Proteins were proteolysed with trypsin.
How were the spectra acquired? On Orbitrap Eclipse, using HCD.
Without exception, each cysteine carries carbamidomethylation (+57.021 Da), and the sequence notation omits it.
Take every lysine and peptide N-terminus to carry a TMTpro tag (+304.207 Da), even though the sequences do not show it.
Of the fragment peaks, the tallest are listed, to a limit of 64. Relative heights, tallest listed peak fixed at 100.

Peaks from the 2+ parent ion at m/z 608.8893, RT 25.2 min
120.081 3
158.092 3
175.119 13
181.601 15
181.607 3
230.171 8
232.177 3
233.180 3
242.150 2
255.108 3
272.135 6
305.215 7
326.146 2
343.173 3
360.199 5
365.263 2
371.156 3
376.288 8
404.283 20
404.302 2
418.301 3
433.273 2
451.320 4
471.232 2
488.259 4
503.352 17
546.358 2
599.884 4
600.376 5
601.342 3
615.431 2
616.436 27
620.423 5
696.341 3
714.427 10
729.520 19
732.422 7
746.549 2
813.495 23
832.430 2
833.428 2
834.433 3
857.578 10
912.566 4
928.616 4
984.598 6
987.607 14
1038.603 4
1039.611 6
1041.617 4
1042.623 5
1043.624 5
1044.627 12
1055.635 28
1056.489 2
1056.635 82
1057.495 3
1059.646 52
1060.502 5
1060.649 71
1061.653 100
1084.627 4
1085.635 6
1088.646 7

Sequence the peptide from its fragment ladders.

Precursor (2+) at m/z 608.8893: neutral mass 1215.764 Da.

From a start of water plus a proton (19.018), the y ions read from the C-terminal end:
y1 175.119: +156.101 = R
y3 360.199: +185.080 = perhaps A + N, or G + Q (order unknown)
y4 488.259: +128.060 = Q
y5 601.342: +113.083 = L/I
y6 714.427: +113.085 = L/I
y7 813.495: +99.068 = V
Subtract the last y ion from the whole peptide (MH+): 403.28 = V with the terminal +304.21

b series (read from the N-terminus; start 1.007, a proton):
b1 404.283: +403.276 = V with the terminal +304.21
b2 503.352: +99.069 = V
b3 616.436: +113.084 = L/I
b4 729.520: +113.084 = L/I
b5 857.578: +128.058 = Q
b6 928.616: +71.038 = A
Step from the last b ion to MH+ less water: 270.14 = perhaps N + R (order unknown)

Given the precursor mass, the b ion at 928.616 and the y ion at 175.119 break bonds that are 114.04 apart: N

The matching peptide is VVLLQANR; 1215.762 Da is its calculated mass. These steps cannot tell L from I.

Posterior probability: 99%
Marked peaks:
158.09 y1-NH3
175.12 y1
272.14 y2-NH3
305.22 tag ion
343.17 y3-NH3
360.20 y3
376.29 a1
404.28 b1
471.23 y4-NH3
488.26 y4
503.35 b2
599.88 p-H2O++
600.38 p-NH3++
601.34 y5
616.44 b3
714.43 y6
729.52 b4
813.50 y7
857.58 b5
928.62 b6